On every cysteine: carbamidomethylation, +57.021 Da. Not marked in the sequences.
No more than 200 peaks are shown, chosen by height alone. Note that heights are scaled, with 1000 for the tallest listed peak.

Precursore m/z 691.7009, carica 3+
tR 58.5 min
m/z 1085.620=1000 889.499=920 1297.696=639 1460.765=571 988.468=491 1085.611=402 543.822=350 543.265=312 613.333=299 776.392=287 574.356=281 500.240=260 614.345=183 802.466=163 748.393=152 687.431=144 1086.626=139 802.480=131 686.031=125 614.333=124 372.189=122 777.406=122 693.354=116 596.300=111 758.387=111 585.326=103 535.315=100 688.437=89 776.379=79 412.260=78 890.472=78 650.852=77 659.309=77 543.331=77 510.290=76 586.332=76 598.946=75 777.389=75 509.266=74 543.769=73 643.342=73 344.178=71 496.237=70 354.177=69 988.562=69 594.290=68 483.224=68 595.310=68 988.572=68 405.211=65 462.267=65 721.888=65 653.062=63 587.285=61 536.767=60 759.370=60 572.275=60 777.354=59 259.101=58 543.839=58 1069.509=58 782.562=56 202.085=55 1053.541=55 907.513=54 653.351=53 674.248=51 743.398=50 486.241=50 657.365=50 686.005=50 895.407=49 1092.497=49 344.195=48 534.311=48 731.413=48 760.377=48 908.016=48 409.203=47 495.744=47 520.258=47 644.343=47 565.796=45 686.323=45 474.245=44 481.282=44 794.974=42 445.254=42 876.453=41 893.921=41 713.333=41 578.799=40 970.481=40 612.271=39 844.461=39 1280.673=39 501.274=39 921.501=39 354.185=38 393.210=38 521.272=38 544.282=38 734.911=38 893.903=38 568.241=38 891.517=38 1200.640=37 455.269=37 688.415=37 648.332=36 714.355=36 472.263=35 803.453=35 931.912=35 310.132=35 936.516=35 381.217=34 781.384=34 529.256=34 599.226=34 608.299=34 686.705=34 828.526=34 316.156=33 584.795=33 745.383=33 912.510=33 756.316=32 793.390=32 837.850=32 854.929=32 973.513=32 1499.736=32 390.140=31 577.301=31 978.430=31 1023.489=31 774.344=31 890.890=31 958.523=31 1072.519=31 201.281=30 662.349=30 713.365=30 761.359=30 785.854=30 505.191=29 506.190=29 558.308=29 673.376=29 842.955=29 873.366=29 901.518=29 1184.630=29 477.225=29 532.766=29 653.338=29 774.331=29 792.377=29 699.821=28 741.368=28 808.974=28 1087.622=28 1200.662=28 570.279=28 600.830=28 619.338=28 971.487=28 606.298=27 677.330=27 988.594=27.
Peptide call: NSGIQIYPN(deam)PVSDILNVTK
Conf.: confident
PTMs: deamidation on N9; Monoisotopic mass: 2072.0790 Da; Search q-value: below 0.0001; Residues the ladder does not order: N1-S2, L15-K19
Identified fragments: 202.085 -> b2, 259.101 -> b3, 344.195 -> a4, 354.177 -> b4-H2O, 372.189 -> b4, 405.211 -> QIY internal, 445.254 -> y8++, 483.224 -> b5-NH3, 496.237 -> PN(deam)PVS internal, 500.240 -> b5, 534.311 -> y10-H2O++, 574.356 -> y5, 595.310 -> b6-H2O, 596.300 -> b6-NH3, 600.830 -> y11++, 613.333 -> b6, 614.333 -> b6 M+1, 686.031 -> parent-NH3+++, 687.431 -> y6, 688.437 -> y6 M+1, 721.888 -> y13-H2O++, 758.387 -> b7-H2O, 759.370 -> b7-NH3, 760.377 -> b7-NH3 M+1, 776.392 -> b7, 777.389 -> b7 M+1, 802.466 -> y7, 842.955 -> y15-NH3++, 889.499 -> y8, 936.516 -> y17++, 970.481 -> b9-H2O, 971.487 -> b9-H2O M+1, 988.468 -> b9, 988.572 -> y9, 1085.620 -> y10, 1086.626 -> y10 M+1, 1087.622 -> y10 M+2, 1200.640 -> y11, 1280.673 -> y12-NH3, 1297.696 -> y12, 1460.765 -> y13, 1499.736 -> b14

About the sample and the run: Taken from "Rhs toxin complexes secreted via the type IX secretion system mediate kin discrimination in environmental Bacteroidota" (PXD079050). The sample was prepared from Chryseobacterium nematophagum. The protease used was trypsin. Instrument for these spectra: timsTOF HT.